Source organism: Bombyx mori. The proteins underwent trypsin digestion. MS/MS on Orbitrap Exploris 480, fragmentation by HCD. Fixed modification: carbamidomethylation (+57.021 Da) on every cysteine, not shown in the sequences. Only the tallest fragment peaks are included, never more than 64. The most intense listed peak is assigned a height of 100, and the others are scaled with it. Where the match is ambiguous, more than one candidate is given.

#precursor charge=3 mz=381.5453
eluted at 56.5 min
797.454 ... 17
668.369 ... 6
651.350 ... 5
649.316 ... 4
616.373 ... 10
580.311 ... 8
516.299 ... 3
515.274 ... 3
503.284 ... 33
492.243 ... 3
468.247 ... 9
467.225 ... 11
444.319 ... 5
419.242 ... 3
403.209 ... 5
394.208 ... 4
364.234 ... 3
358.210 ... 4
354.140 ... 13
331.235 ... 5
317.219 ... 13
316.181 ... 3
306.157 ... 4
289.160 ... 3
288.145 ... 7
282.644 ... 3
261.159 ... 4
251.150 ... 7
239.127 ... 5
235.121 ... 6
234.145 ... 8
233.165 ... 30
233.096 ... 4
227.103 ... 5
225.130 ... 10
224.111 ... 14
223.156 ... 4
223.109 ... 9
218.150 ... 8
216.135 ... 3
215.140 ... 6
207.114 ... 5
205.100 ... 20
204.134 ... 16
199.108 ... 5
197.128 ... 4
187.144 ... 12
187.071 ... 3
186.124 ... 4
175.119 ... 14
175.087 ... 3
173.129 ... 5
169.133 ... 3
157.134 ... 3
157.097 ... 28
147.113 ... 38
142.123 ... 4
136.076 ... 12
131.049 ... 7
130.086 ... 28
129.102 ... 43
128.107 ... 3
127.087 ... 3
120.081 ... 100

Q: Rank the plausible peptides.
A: ITMSEHILAK (0.99)

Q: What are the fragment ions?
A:
129.102,y(1)-H2O
147.113,y(1)
130.086,y(1)-NH3
797.454,y(7)
187.144,a(2)
218.150,y(2)
215.140,b(2)
331.235,y(3)
444.319,y(4)
197.128,b(2)-H2O
515.274,y(9)(2+)